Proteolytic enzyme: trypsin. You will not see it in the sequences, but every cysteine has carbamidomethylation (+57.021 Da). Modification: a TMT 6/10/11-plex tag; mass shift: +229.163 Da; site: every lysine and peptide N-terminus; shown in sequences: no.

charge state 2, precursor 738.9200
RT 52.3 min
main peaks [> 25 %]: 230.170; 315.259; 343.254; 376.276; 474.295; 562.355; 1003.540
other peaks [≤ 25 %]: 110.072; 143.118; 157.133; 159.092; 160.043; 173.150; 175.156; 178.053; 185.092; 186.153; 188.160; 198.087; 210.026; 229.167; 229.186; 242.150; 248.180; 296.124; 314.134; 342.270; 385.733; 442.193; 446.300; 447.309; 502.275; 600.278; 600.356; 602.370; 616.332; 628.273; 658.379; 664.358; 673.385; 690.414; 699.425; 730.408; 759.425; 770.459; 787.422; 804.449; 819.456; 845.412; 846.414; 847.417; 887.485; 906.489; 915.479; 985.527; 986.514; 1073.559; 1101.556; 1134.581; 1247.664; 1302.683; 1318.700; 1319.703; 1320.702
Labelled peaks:
* 159.092 = immonium W
* 185.092 = internal PS
* 230.170 = tag ion
* 296.124 = internal PSE-H2O
* 314.134 = internal PSE
* 315.259 = a1
* 343.254 = b1
* 376.276 = y1
* 442.193 = internal PSEQ
* 446.300 = a2
* 474.295 = b2
* 502.275 = y6 2+
* 562.355 = y2
* 628.273 = internal PSEQW
* 658.379 = b4
* 673.385 = y3-NH3
* 690.414 = y3
* 730.408 = precursor-NH3 2+
* 759.425 = a5
* 787.422 = b5
* 819.456 = y4
* 887.485 = a6
* 906.489 = y5
* 915.479 = b6
* 985.527 = y6-H2O
* 986.514 = y6-NH3
* 1003.540 = y6
* 1073.559 = a7
* 1101.556 = b7
* 1134.581 = y7
Possible peptides:
1. LMPSEQWK	confident, 99%
Elemental formula: C62[13C]8H111N13[15N]2O17S
Calculated monoisotopic mass: 1475.8212 Da
Error: +2.9 ppm
Share of listed intensity explained: 78%
Backbone bonds with an ion: 7 of 7
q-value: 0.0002